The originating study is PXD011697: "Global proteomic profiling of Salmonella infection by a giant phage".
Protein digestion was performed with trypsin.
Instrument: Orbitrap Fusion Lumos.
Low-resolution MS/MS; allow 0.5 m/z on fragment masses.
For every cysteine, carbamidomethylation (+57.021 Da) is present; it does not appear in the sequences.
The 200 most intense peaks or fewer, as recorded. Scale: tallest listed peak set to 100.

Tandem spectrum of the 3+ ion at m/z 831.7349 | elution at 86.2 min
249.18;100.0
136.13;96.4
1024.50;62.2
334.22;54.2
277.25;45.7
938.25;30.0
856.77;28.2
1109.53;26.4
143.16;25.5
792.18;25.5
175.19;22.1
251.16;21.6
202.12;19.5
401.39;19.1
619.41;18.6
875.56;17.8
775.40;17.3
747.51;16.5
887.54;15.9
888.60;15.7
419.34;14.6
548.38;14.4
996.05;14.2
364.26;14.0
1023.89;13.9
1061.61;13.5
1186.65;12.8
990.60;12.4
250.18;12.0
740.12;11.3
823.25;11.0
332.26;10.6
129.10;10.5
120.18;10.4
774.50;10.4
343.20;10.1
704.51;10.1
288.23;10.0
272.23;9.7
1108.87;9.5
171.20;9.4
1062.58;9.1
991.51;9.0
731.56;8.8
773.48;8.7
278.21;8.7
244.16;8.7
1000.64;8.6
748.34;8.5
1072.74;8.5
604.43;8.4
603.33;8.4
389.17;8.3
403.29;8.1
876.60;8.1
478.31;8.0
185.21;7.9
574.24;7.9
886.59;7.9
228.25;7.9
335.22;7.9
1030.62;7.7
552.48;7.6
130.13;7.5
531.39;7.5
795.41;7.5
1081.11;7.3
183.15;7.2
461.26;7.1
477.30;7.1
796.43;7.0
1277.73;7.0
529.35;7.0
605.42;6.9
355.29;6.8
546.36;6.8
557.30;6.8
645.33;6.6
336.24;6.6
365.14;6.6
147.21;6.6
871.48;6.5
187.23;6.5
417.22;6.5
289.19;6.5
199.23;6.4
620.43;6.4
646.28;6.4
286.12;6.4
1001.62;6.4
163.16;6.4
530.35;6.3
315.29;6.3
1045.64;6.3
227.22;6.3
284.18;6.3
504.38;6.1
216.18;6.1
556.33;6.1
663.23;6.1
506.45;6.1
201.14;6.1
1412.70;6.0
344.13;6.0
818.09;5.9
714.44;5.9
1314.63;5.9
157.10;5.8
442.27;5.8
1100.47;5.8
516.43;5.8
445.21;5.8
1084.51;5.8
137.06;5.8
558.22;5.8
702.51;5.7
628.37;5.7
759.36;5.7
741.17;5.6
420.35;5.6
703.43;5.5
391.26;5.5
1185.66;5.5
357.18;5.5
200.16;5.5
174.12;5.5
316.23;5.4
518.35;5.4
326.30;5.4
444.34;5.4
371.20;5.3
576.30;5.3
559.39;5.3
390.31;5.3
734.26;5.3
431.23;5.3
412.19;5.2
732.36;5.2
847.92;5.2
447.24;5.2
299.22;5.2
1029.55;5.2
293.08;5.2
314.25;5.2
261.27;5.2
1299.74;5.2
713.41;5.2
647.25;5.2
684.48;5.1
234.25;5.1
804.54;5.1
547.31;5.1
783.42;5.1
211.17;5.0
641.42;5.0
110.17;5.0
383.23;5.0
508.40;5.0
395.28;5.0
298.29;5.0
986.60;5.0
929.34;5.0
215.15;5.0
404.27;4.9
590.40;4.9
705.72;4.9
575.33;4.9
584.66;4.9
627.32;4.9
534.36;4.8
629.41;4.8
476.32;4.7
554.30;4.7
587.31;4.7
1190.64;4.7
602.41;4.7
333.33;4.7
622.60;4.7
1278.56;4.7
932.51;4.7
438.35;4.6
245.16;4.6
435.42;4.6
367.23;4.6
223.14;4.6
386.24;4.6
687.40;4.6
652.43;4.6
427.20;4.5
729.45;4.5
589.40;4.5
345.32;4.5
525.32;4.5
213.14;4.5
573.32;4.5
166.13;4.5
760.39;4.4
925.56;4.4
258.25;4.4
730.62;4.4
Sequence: YLGIGDYESW(diox)SEADKQAFLIR - strong
Modified residues: dioxidation on W10 | Elemental formula: C113H165N27O37 | Monoisotopic mass: 2492.1860 Da | Mass error: -1.2 ppm | Share of listed intensity explained: 33% | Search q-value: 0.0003 | Observed mass: 2492.183 Da | Stretches of unproven order: Y1-L2, D6-Y7, S9-W10, Q16-A17
Peak labels: y1 175.19, y2 288.23, y3 401.39, y4 548.38, y6 747.51, y7 875.56, y8 990.60, y9 1061.61, y10 1190.64, y11 1277.73, y13^2 792.18, y14^2 856.77, y17^2 1023.89, b2 277.25, b3 334.22, b4 447.24, b5 504.38, a2 249.18, a4 419.34, y5 or b6 619.41, y15^2 or b16^2 938.25, imm. F 120.18, imm. Y 136.13, y7+i 876.60, y8+i 991.51, y9+i 1062.58, y11+i 1278.56